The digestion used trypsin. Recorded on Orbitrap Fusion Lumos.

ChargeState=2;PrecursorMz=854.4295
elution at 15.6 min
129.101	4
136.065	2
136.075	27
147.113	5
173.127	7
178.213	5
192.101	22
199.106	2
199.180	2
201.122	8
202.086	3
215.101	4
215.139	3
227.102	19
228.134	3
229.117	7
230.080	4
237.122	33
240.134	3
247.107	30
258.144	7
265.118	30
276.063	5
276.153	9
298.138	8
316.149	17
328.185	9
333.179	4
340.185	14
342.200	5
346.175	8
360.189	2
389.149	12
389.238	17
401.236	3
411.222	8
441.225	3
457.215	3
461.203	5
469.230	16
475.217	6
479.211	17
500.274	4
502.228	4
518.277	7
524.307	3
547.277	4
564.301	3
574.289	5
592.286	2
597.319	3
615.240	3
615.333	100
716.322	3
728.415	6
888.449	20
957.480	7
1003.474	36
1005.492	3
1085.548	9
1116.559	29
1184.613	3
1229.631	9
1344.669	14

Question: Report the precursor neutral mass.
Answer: Neutral mass = 2 × (m/z − 1.00728) = 1706.844 Da.

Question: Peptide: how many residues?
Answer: It contains 14 residues.

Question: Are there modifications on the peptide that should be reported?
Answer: Yes. Modification entry: carbamidomethylation on C8.

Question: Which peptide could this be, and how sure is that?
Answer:
#1 YTVDLLDC(+57.02)LPEIEK, probability 0.99

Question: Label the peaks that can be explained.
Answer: {"129.101": "y1-18", "136.075": "imm(Y)", "147.113": "y1", "173.127": "int(TV-28)", "199.106": "int(PE-28)", "201.122": "int(TV)", "215.101": "int(VD)", "227.102": "int(PE)", "229.117": "int(DL)", "237.122": "a2", "247.107": "b2-18", "258.144": "y2-18", "265.118": "b2", "276.063": "int(DC(+57.02))", "276.153": "y2", "298.138": "int(TVD-18)", "316.149": "int(TVD)", "328.185": "int(VDL)", "340.185": "int(LPE)", "342.200": "int(DLL)", "346.175": "b3-18", "389.149": "int(LDC(+57.02))", "389.238": "y3", "461.203": "b4-18", "469.230": "int(PEIE)", "479.211": "b4", "500.274": "y4-18", "502.228": "int(LLDC(+57.02))", "518.277": "y4", "564.301": "a5", "574.289": "b5-18", "592.286": "b5", "597.319": "y5-18", "615.333": "y5", "728.415": "y6", "888.449": "y7", "1003.474": "y8", "1116.559": "y9", "1229.631": "y10", "1344.669": "y11"}

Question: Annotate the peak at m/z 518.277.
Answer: m/z 518.277, ion y4, the last 4 residues (EIEK), charge 1+.

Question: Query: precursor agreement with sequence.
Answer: The deviation from the calculated m/z of 854.4291 is +0.4 ppm.

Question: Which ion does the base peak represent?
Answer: m/z 615.333 is labelled y5, which refers to the last 5 residues (PEIEK), charge 1+.